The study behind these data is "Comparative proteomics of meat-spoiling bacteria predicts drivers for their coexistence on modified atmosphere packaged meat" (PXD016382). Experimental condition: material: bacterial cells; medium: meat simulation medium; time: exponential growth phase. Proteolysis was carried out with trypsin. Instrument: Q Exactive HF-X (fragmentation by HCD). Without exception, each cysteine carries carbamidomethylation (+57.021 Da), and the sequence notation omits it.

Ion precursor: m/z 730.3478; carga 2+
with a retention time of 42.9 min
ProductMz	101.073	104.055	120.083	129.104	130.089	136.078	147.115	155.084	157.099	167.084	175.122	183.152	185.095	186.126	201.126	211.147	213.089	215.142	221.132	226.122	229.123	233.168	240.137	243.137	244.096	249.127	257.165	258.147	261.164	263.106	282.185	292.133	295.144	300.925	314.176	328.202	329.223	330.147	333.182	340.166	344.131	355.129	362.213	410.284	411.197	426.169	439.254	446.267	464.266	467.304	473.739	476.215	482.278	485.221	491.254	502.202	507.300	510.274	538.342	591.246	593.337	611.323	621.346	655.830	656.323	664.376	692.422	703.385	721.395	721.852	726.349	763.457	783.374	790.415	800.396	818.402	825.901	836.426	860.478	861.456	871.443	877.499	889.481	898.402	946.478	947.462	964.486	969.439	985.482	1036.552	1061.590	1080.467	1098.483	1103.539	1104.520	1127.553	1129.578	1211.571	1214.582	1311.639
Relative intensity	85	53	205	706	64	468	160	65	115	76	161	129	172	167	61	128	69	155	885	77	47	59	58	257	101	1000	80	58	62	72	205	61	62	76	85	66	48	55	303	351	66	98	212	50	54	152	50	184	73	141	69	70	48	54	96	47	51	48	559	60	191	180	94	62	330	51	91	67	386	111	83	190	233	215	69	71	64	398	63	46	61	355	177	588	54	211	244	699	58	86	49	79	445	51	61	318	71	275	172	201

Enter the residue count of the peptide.
It has 13 residues.

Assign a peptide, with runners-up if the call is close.
TFLEAN[Deamidated]GDTTAYR (prob. 0.99)

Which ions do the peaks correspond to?
120.083 imm(F); 136.078 imm(Y); 175.122 y(1)+; 221.132 a(2)+; 244.096 int AN[Deamidated]G; 249.127 b(2)+; 314.176 int LEA; 362.213 b(3)+; 476.215 y(9)-H2O++; 485.221 y(9)++; 491.254 b(4)+; 510.274 y(4)+; 611.323 y(5)+; 726.349 y(6)+; 783.374 y(7)+; 898.402 y(8)+; 969.439 y(9)+; 1080.467 y(10)-H2O+; 1098.483 y(10)+; 1211.571 y(11)+

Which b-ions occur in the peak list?
b2, b3 and b4.

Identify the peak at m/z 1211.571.
The m/z 1211.571 peak is y(11)+, meaning the last 11 residues (LEANGDTTAYR), charge 1+.